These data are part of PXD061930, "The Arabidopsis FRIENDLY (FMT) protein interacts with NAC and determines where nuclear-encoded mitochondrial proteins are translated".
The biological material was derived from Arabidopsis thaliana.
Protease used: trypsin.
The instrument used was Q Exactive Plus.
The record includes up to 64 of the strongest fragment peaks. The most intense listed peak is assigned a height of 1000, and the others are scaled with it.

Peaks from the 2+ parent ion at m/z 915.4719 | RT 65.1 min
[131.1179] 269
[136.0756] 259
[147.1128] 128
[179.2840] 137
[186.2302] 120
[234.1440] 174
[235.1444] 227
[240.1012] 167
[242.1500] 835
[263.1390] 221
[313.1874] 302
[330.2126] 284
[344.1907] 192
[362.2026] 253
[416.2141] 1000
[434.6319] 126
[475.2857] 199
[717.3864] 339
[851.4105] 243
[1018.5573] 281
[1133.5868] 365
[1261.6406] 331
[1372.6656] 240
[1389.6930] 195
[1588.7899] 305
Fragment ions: 147.1128 = y1, 234.1440 = y2, 362.2026 = y3, 475.2857 = y4, 717.3864 = y6, 1018.5573 = y9, 1133.5868 = y10, 1261.6406 = y11, 1389.6930 = y12, 1588.7899 = y14, 242.1500 = b2, 313.1874 = b3, 344.1907 = y3-H2O, 1372.6656 = y12-NH3
Peptide candidates:
1. LQAQQQDSTIQNLQSK (near certain, 99%)
Chemical formula: C75H128N24O29 | Calculated mass: 1828.9279 Da | Mass error: +0.7 ppm | Backbone bonds with an ion: 11 of 15 | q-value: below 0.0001